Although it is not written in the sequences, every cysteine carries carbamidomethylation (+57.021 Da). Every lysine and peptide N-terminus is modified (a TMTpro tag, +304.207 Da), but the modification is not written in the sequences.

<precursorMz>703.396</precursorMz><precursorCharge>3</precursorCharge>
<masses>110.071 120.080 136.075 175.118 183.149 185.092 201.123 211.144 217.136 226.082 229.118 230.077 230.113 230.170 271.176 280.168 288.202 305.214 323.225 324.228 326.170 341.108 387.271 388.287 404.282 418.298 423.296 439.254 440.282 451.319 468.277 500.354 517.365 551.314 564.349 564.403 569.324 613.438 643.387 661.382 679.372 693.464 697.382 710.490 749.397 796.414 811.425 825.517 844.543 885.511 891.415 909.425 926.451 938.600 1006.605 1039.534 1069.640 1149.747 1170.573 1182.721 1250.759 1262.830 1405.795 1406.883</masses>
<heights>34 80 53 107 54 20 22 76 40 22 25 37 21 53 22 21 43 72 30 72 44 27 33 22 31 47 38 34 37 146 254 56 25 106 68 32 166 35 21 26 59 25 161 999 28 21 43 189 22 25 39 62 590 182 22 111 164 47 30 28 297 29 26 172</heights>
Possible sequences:
  YTQNDLMIDPLIVLR - secure
PTMs: only the fixed ones; Chemical formula: C89[13C]7H159N21[15N]2O27S; Monoisotopic mass: 2107.1672 Da; Explained intensity: 73%; Neutral mass: 2107.166 Da; Order taken from the database: none
Assignments: 136.075 imm(Y) | 175.118 y1 | 183.149 internal-PL-CO | 201.123 internal-DL-CO | 211.144 internal-PL | 229.118 internal-DL | 230.077 internal-ND | 230.113 internal-TQ | 271.176 y2-NH3 | 288.202 y2 | 305.214 tag ion | 324.228 internal-PLI | 326.170 internal-IDP | 387.271 y3 | 423.296 internal-PLIV | 439.254 internal-IDPL | 440.282 a1 | 468.277 b1 | 500.354 y4 | 551.314 b2-H2O | 569.324 b2 | 613.438 y5 | 679.372 b3-H2O | 693.464 y6-NH3 | 697.382 b3 | 710.490 y6 | 811.425 b4 | 825.517 y7 | 909.425 b5-NH3 | 926.451 b5 | 938.600 y8 | 1039.534 b6 | 1069.640 y9 | 1170.573 b7 | 1182.721 y10

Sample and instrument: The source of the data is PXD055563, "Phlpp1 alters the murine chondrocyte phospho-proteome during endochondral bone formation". Source species: Mus musculus. The sample: material: chondrocytes; extract: total protein (unenriched); fraction: 10. Proteolysis: trypsin. These spectra were measured on Orbitrap Fusion Lumos.